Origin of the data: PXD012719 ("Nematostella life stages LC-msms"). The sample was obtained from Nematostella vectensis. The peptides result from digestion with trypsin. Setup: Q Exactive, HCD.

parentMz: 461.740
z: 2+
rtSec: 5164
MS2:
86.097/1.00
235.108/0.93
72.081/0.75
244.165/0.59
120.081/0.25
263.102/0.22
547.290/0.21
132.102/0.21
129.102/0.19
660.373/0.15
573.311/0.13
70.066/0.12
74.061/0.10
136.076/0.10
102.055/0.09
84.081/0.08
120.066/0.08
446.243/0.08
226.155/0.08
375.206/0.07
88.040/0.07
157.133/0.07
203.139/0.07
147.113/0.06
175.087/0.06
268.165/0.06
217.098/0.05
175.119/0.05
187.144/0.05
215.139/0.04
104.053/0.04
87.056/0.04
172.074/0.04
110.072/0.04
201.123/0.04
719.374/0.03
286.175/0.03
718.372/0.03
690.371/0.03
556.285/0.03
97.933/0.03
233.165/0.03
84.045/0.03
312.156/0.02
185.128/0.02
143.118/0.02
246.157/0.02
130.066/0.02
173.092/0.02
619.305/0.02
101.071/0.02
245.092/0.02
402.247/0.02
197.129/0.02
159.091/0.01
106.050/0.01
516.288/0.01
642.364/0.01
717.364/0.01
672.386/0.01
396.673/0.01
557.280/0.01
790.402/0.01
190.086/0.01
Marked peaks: {"immonium L/I": 86.097, "a2": 235.108, "y2": 244.165, "immonium F": 120.081, "b2": 263.102, "y5": 547.290, "y1-H2O": 129.102, "y6": 660.373, "immonium P": 70.066, "immonium T": 74.061, "immonium K-NH3": 84.081, "y4": 446.243, "y2-H2O": 226.155, "y3": 375.206, "a1": 88.040, "y1": 147.113, "int(LTA-H2O)": 268.165, "int(LT-CO)": 187.144, "int(LT)": 215.139, "immonium M": 104.053, "int(LTA)": 286.175, "int(TA)": 173.092, "b2-H2O": 245.092, "int(LT-H2O)": 197.129, "y6-H2O": 642.364}
Interpretation: DFLTAMPK
P(correct): 99%
Alternative assignments: -
Formula: C42H67N9O12S; Calculated mass: 921.4630 Da; Share of listed intensity explained: 66%; Cleavages seen: 6 of 7; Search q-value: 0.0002; Measured neutral mass: 921.465 Da